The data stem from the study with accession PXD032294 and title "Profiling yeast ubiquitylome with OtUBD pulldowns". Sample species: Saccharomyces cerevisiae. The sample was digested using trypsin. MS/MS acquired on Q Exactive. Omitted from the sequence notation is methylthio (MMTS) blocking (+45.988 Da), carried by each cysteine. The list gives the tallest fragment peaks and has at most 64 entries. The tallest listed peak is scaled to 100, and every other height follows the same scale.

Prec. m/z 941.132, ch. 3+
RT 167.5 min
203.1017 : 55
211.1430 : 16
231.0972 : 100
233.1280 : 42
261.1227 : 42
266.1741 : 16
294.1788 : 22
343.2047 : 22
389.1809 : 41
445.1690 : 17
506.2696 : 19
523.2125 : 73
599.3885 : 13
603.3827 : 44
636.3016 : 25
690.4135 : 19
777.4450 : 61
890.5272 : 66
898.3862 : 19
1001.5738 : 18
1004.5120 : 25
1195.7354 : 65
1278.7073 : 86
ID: TELPYFDICISNTPYQISSPLVFK (90%)
Mods: only the fixed ones | Elemental formula: C131H197N27O38S2 | Theoretical neutral mass: 2820.3754 Da | Matched intensity: 76% | Backbone bonds with an ion: 7 of 23 | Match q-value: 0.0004 | Protein match: Dimethyladenosine transferase (DIM1, P41819) | Position in protein: 117-140 | Precursor neutral mass: 2820.374 Da | Residues the ladder does not order: T1-E2, L3-T13, P14-Q16, P20-V22, F23-K24
What each peak is: [(203.1017, "a2"), (211.1430, "int LP"), (231.0972, "b2"), (233.1280, "int PY-28"), (261.1227, "int PY"), (294.1788, "y2"), (389.1809, "int PYQ"), (523.2125, "int PYFD"), (603.3827, "y5"), (636.3016, "int PYFDI"), (690.4135, "y6"), (777.4450, "y7"), (890.5272, "y8"), (1278.7073, "y11")]